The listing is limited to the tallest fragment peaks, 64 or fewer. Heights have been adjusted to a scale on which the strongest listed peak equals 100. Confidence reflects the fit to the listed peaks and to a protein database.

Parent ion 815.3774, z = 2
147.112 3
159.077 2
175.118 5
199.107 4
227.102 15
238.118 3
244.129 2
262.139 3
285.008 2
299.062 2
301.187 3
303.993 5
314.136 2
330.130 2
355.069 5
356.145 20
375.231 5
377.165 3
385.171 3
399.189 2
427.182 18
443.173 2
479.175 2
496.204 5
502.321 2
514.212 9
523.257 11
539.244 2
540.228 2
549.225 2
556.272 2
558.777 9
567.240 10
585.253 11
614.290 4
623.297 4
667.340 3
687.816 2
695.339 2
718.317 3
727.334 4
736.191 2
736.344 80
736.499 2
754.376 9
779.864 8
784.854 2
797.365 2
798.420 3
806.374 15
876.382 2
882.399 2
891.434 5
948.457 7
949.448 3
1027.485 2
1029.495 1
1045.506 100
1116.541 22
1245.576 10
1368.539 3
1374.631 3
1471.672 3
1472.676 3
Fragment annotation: 159.08 b2, 175.12 y1, 199.11 int(PE-CO), 227.10 int(PE), 238.12 b3-H2O, 314.14 int(SPE), 330.13 int(EEA), 356.15 int(PEE), 375.23 y3, 385.17 b4, 427.18 int(PEEA), 496.20 b5-H2O, 514.21 b5, 523.26 y9++, 558.78 y10++, 567.24 b6-H2O, 585.25 b6, 614.29 y11-H2O++, 623.30 y11++, 667.34 y5, 687.82 y12++, 727.33 y13-H2O++, 736.34 y13++, 754.38 y6, 779.86 y14++, 806.37 precursor-H2O++, 876.38 b9, 891.43 y7, 948.46 y8, 1027.49 y9-H2O, 1045.51 y9, 1116.54 y10, 1245.58 y11, 1374.63 y12, 1471.67 y13, 1472.68 y13 13C
Proposed sequence: ASPEEAPGHSYESLR (very strong, 99%)
Elemental formula: C69H104N20O26 | Calculated mass: 1628.7431 Da | Precursor error: -1.7 ppm | Share of listed intensity explained: 86% | Backbone bonds with an ion: 12 of 14 | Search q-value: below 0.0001 | Neutral mass: 1628.740 Da | Residues the ladder does not order: Y11-E12, S13-L14

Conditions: The analysed material came from Bos taurus. Sample details: material: testes parenchyma. Enzyme: trypsin. Mass spectrometer Q Exactive, fragmentation HCD.